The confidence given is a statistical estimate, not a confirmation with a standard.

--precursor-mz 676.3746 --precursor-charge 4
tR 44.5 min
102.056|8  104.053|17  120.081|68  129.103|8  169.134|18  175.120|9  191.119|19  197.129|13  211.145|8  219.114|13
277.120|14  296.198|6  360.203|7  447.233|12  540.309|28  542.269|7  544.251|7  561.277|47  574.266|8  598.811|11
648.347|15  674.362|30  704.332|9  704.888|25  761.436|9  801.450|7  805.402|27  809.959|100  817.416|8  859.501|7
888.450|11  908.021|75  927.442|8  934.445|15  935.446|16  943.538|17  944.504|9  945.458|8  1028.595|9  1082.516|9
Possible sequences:
1) AFEGELGLAPVPLLVLVSHDEQGRR 0.99
Mods: none; Chemical formula: C121H196N34O36; Monoisotopic mass: 2701.4551 Da; Precursor error: +5.2 ppm; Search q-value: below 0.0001; Taxon: Nitratidesulfovibrio vulgaris; Residues the ladder does not order: A1-F2, E3-L6, V17-R24
Fragment annotation: 102.056 is immonium E; 120.081 is immonium F; 169.134 is int(PV-28); 175.120 is y1; 191.119 is a2; 197.129 is int(PV); 211.145 is int(PL); 219.114 is b2; 277.120 is int(FE); 540.309 is y14^3+; 542.269 is y9^2+; 598.811 is y10^2+; 648.347 is y11^2+; 704.332 is b7; 704.888 is y12^2+; 761.436 is y13^2+; 801.450 is y14-17^2+; 809.959 is y14^2+; 817.416 is b8; 859.501 is y15^2+; 888.450 is b9; 908.021 is y16^2+; 943.538 is y17^2+; 1028.595 is y19^2+
Likely interfering peptide: MNTQVIDAAFEMINSGQR [z=3] - 360.203 is y3; 447.233 is y4; 561.277 is y5; 574.266 is b5; 674.362 is y6; 805.402 is y7; 934.445 is y8

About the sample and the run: Organisms in this study: Nitratidesulfovibrio vulgaris str. Hildenborough and Methanococcus maripaludis S2. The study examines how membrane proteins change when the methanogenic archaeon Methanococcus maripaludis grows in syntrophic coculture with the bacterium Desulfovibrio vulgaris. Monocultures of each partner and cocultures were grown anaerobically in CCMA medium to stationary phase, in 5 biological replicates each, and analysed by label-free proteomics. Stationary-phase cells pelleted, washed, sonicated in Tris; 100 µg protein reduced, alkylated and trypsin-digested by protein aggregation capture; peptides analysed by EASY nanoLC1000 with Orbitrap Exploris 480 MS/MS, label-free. Sample details: material: whole cells; medium: CCMA medium, anaerobic, 37 °C; time: stationary phase. The peptides result from digestion with trypsin. Spectra were recorded on Orbitrap Exploris 480 using HCD fragmentation.